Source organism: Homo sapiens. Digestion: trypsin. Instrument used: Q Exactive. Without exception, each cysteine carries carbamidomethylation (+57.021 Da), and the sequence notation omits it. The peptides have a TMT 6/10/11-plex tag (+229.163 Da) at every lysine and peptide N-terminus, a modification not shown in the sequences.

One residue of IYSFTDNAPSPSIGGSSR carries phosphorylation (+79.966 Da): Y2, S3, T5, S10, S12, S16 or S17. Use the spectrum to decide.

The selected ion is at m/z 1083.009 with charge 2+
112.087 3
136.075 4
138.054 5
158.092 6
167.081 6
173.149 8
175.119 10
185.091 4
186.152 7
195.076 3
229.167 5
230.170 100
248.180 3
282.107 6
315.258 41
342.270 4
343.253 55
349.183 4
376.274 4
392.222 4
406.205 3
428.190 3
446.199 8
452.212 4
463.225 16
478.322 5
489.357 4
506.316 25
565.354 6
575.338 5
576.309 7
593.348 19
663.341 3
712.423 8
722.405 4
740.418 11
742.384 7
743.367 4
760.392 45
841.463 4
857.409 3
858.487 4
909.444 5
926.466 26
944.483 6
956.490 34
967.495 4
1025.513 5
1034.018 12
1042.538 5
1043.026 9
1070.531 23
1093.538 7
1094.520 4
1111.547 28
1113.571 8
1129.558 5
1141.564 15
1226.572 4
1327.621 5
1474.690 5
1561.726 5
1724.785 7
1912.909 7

It is on S10, making the peptide IYSFTDNAPS(+79.97)PSIGGSSR. The observation of y7 at 663.341 and y8 at 760.392 is consistent with S10 and inconsistent with S12. The signal assigned to b6 at 956.490, b7 at 1070.531 and b8 at 1141.564 is compatible with S10 and not with T5. y5 at 463.225, y6 at 576.309 and y8 at 760.392 can be explained by S10 but not by S16.

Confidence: 99%
Peak annotations: y1 = 175.119; y3 = 349.183; y4 = 406.205; y5 = 463.225; y6 = 576.309; y7 = 663.341; y8 = 760.392; b1 = 343.253; b2 = 506.316; b3 = 593.348; b4 = 740.418; b5 = 841.463; b6 = 956.490; b7 = 1070.531; b8 = 1141.564; y1-NH3 = 158.092; y5-NH3 = 446.199; y8-H2O = 742.384; y8-NH3 = 743.367; y10-H3PO4 = 926.466; y12-H3PO4 = 1111.547; y13-H3PO4 = 1226.572; y14-H3PO4 = 1327.621; y15-H3PO4 = 1474.690; y16-H3PO4 = 1561.726; y17-H3PO4 = 1724.785; b3-H2O = 575.338; b4-H2O = 722.405; a1 = 315.258; a2 = 478.322; a3 = 565.354; a4 = 712.423; a7 = 1042.538; a8 = 1113.571; p-H3PO4^2 = 1034.018; internal PS-H2O = 167.081; internal PS = 185.091; immonium R-NH3 = 112.087; immonium Y = 136.075; whole tag = 230.170